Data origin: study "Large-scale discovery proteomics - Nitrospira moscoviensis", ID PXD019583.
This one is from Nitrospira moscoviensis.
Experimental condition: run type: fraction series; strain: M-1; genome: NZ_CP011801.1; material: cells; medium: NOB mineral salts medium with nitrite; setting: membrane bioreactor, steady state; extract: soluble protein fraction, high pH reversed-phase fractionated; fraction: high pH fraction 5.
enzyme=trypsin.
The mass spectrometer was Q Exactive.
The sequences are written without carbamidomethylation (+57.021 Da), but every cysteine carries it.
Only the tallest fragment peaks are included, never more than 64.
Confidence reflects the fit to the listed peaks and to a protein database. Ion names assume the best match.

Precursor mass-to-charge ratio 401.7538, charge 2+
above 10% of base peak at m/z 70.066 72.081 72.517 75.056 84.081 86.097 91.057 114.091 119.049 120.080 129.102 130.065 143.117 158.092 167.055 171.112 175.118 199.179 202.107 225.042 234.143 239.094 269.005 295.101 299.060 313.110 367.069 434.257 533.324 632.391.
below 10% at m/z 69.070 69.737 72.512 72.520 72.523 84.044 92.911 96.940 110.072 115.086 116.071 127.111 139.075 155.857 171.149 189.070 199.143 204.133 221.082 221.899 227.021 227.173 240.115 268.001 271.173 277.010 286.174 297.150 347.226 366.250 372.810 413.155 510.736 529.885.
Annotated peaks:
234.143: y2 +SK
347.226: y3 +L
434.257: y4 +S
533.324: y5 +V
632.391: y6 +V
171.112: b2 +GI
129.102: y1-18
143.117: a2
286.174: internal VVS
72.081: immonium V
84.081: immonium K-17
86.097: immonium L/I
Match: GIVVSLSK
Certainty: confident, 99%
Close rivals: n/a
Precursor mass error: -3.7 ppm
Intensity explained: 36%
Cleavages seen: 5 of 7
Measured neutral mass: 801.493 Da